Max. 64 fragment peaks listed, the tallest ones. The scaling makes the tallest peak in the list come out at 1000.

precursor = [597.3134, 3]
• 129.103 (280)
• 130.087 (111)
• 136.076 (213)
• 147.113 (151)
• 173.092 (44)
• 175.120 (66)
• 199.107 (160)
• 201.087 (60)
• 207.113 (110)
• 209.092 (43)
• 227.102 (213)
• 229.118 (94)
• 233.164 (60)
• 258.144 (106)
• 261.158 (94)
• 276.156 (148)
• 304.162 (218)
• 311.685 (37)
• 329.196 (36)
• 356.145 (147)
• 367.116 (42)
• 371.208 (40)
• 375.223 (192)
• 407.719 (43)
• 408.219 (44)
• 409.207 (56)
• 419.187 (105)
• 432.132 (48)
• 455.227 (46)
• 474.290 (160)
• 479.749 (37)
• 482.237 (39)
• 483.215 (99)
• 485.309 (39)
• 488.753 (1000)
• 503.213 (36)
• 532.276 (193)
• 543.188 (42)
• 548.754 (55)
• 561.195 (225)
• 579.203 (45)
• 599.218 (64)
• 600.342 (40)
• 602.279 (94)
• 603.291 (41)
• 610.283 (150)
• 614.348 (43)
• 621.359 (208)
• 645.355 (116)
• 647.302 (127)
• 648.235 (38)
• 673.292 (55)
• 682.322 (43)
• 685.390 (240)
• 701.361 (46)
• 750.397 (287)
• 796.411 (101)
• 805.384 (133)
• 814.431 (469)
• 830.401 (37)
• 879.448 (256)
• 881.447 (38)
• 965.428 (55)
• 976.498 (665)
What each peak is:
147.113	y(1) +K
276.156	y(2) +E
375.223	y(3) +V
474.290	y(4) +V
621.359	y(5) +F
750.397	y(6) +E
879.448	y(7) +E
976.498	y(8) +P
488.753	y(8)(2+)
129.103	b(2)(2+) +KK
485.309	b(4) +VE
614.348	b(5) +E
685.390	b(6) +A
814.431	b(7) +E
407.719	b(7)(2+)
130.087	y(1)-17
258.144	y(2)-18
479.749	y(8)-18(2+)
796.411	b(7)-18
173.092	EA-28 internal
199.107	EP-28 internal
201.087	EA internal
209.092	EP-18 internal
227.102	EP internal
229.118	VE internal
356.145	EPE internal
503.213	PEEF internal
602.279	PEEFV internal
408.219	b(7)(2+) isotope
Suggested sequence: KKVEEAEPEEFVVEK
Probability: 99%
PTMs: none
Theoretical neutral mass: 1788.9145 Da
Matched intensity: 66%
Bond coverage: 12 of 14
Protein match: Chromobox protein homolog 3 (CBX3, Q13185)
Neutral mass: 1788.918 Da

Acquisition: The sample analysed here came from Homo sapiens. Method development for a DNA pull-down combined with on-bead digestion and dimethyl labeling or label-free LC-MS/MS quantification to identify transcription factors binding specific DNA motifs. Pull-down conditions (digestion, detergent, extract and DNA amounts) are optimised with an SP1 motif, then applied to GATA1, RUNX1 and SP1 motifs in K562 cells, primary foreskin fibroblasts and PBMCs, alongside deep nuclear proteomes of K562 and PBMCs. Peptides were fragmented with HCD.